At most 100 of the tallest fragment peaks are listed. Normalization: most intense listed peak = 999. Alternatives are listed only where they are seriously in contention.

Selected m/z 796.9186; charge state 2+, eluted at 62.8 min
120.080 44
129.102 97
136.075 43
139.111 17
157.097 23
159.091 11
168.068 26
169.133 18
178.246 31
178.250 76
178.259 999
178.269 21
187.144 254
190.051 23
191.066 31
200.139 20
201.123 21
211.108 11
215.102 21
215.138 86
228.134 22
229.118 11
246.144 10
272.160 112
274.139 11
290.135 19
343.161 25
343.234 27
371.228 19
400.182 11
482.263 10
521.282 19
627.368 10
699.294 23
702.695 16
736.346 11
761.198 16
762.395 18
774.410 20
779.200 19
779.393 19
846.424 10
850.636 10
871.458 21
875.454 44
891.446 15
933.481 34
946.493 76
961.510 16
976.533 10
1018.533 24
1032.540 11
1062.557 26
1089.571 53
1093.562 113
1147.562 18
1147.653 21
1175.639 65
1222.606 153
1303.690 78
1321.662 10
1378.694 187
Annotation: 191.07 y2 +DG | 290.14 y3 +V | 774.41 y7 | 875.45 y8 +T | 946.49 y9 +A | 1093.56 y10 +F | 1222.61 y11 +E | 1321.66 y12 +V | 1378.69 y13 +G | 215.14 b2 +TI | 272.16 b3 +G | 371.23 b4 +V | 1062.56 b10 | 1175.64 b11 +I | 1303.69 b12 +Q | 400.18 y4-18 | 482.26 b5-18 | 187.14 a2 | 343.23 a4 | 1147.65 a11 | 129.10 GV-28 internal | 157.10 GV internal | 200.14 QV-28 internal | 201.12 SI internal | 211.11 VE-18 internal | 215.10 VD internal | 228.13 QV internal | 229.12 VE internal | 343.16 QVD internal | 120.08 immonium F
Top hit: TIGVEFATRSIQVDG, 0.99
Theoretical neutral mass: 1591.8206 Da
Precursor mass error: +1.3 ppm
Backbone bonds with an ion: 11 of 14
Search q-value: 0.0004
Neutral mass: 1591.823 Da

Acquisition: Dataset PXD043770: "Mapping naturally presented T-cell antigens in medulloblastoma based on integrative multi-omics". Sample species: Homo sapiens. Sample conditions: material: brain tumor tissue; clinical group: medulloblastoma; extract: HLA class II immunoprecipitation (Tü39 and L243). Note that the peptides were measured with no protease digestion. Note that the data were acquired on Orbitrap Fusion Lumos with HCD fragmentation.